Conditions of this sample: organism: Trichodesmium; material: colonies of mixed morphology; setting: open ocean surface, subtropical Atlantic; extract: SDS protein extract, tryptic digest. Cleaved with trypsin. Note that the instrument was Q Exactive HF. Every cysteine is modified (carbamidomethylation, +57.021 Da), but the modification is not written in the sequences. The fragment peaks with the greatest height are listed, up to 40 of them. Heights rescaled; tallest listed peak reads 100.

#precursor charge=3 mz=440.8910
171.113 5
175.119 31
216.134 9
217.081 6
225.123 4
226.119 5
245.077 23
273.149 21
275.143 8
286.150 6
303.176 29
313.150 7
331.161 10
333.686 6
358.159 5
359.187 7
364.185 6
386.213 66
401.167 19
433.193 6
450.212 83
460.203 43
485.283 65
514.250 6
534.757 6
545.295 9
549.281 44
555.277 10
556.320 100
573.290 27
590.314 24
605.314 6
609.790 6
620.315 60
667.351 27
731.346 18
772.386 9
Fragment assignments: 171.113 (internal AV) | 175.119 (y1) | 216.134 (b2) | 217.081 (internal DE-CO) | 245.077 (internal DE) | 275.143 (y4^2) | 286.150 (y2-NH3) | 303.176 (y2) | 313.150 (b3-H2O) | 331.161 (b3) | 358.159 (internal DEL) | 386.213 (y3-CH4SO) | 450.212 (y3) | 460.203 (b4) | 485.283 (y4-CH4SO) | 545.295 (a5) | 549.281 (y4) | 555.277 (b5-H2O) | 556.320 (y5-CH4SO) | 573.290 (b5) | 620.315 (y5) | 731.346 (y6-NH3) | 772.386 (b7)
Suggested sequence: SKDELQAVM[Oxidation]QR, confident, 99%
Molecular formula: C53H93N17O20S
Theoretical neutral mass: 1319.6503 Da
Precursor error: +0.6 ppm
Intensity explained: 82%